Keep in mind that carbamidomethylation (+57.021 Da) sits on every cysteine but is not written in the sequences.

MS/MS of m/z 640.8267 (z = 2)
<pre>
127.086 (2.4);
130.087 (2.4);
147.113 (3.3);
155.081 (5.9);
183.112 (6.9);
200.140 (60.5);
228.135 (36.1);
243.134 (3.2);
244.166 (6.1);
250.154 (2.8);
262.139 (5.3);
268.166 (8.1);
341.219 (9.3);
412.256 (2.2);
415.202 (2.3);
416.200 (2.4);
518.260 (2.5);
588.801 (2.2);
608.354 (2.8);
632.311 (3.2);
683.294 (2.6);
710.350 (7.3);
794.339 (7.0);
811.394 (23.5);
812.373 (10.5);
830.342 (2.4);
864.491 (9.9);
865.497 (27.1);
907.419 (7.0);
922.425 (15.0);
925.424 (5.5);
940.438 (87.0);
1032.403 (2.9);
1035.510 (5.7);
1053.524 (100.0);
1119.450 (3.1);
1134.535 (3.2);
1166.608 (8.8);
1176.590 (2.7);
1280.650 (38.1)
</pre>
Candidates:
1. NLIETYREDK | 99%
Formula: C55H89N15O20 | Calculated mass: 1279.6408 Da | Bond coverage: 7 of 9 | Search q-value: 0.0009 | Organism: Trichoplusia ni | Observed mass: 1279.639 Da
Fragment annotation: 130.087 [y_1-NH3+], 147.113 [y_1+], 200.140 [a_2+], 228.135 [b_2+], 243.134 [internal-IE], 262.139 [y_2+], 341.219 [b_3+], 518.260 [y_8-H2O++], 632.311 [precursor-NH3++], 710.350 [y_5+], 811.394 [y_6+], 922.425 [y_7-H2O+], 940.438 [y_7+], 1035.510 [y_8-H2O+], 1053.524 [y_8+], 1134.535 [b_9+], 1166.608 [y_9+], 1280.650 [precursor+]

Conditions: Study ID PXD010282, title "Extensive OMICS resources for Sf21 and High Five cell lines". Species listed for the study: Spodoptera frugiperda and Trichoplusia ni. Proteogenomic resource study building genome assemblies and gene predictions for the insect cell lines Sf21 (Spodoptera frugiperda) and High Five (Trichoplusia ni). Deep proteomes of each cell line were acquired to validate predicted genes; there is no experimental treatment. The sample: strain: High Five; material: cells; extract: tryptic peptides, high pH reversed-phase prefractionated; method: MaxQuant Andromeda peak list, HCD FTMS. Enzyme used for proteolysis: trypsin. Fragment peaks have been charge-reduced to 1+ wherever their charge could be determined.